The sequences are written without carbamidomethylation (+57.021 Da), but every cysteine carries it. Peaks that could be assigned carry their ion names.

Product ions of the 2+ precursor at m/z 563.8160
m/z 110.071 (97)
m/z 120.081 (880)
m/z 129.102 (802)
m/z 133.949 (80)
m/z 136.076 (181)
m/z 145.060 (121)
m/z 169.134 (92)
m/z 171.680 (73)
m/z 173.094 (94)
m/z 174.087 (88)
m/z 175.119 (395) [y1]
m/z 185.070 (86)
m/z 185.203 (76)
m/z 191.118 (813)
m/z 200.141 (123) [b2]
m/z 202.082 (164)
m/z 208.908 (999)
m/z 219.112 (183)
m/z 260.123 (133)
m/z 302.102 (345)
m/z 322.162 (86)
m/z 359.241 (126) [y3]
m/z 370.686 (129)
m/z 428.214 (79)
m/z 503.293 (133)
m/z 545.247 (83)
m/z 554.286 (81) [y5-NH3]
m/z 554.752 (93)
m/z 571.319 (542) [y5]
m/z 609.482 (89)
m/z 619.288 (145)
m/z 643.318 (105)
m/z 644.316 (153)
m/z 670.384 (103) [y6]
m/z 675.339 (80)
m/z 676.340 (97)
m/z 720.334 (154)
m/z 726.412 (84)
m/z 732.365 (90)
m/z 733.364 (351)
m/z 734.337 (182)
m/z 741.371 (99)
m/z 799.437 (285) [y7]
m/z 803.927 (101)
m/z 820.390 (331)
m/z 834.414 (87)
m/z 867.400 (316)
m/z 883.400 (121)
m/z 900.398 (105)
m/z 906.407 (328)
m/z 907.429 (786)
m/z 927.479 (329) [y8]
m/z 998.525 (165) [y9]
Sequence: KAQEVPDAIR (99%)
Modifications: none | Chemical formula: C48H83N15O16 | Calculated monoisotopic mass: 1125.6142 Da | Explained intensity: 18% | Bonds covered: 7 of 9 | Organism: Liquorilactobacillus hordei | Order taken from the database: P6-D7, A8-I9

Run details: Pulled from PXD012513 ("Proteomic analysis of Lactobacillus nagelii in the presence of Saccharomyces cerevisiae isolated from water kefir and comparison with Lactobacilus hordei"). The sample: organism: Liquorilactobacillus hordei; strain: TMW 1.1822; material: whole culture cells; treatment: none (single culture); time: 10 hour; medium: water kefir medium. Enzymatic digestion was performed using trypsin. Instrument: Q Exactive HF (fragmentation by HCD).